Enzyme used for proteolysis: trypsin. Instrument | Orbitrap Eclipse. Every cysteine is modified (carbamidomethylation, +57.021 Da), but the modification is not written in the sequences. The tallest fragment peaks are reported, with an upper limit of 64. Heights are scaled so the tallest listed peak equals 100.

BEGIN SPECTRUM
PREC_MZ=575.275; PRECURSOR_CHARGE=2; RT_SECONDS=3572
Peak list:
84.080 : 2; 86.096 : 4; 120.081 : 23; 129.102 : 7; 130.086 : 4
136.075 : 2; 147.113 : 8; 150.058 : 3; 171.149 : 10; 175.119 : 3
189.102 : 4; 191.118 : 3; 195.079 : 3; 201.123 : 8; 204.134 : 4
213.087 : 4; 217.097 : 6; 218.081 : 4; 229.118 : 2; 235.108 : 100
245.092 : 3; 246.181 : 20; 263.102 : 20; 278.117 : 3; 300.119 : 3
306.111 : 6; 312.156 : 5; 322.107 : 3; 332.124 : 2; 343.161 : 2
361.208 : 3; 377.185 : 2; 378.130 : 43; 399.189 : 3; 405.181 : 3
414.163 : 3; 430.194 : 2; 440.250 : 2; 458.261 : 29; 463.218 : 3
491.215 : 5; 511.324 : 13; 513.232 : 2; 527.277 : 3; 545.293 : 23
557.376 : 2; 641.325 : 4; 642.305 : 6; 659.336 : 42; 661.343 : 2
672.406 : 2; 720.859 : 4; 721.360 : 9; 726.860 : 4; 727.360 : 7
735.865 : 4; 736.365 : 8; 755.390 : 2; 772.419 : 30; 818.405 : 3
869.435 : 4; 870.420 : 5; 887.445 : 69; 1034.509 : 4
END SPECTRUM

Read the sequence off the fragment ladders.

The uncharged mass of the precursor at m/z 575.275 (2+) is 1148.535 Da.

Beginning at water plus a proton (19.018), read the y ions from the C-terminus:
y1 147.113: +128.095 = K
y2 246.181: +99.068 = V
y3 361.208: +115.027 = D
y4 458.261: +97.053 = P
y5 545.293: +87.032 = S
y6 659.336: +114.043 = N
y7 772.419: +113.083 = L/I
y8 887.445: +115.026 = D
y9 1034.509: +147.064 = F
Taking the last y ion from MH+ leaves 115.03 = maybe D

b ladder, read from the N-terminal end, beginning with a proton (1.007):
b2 263.102: +262.095 = a mass that would fit D + F, or M + M
b3 378.130: +115.028 = D
b4 491.215: +113.085 = L/I

Result: <115.03>FDLNSPDVK, incomplete where a mass is shown. L = Leu or Ile.

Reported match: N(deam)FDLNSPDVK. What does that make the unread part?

- N(deam): calculated 115.027, observed 115.03
Whole peptide: calculated 1148.535 Da, measured 1148.535.

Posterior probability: 99%
Annotation: y1 = 147.113, y2 = 246.181, y3 = 361.208, y4 = 458.261, y5 = 545.293, y6 = 659.336, y7 = 772.419, y8 = 887.445, y9 = 1034.509, b2 = 263.102, b3 = 378.130, b4 = 491.215, y1-H2O = 129.102, y1-NH3 = 130.086, y4-H2O = 440.250, y5-H2O = 527.277, y6-H2O = 641.325, y6-NH3 = 642.305, y7-NH3 = 755.390, y8-H2O = 869.435, y8-NH3 = 870.420, b2-H2O = 245.092, a2 = 235.108, a4 = 463.218, internal DL-CO = 201.123, internal PD = 213.087, internal DL = 229.118, internal SPD = 300.119, internal PDV = 312.156, internal DLN = 343.161, internal SPDV = 399.189, internal NSPD = 414.163, internal DLNS = 430.194, imm. K-NH3 = 84.080, imm. L/I = 86.096, imm. F = 120.081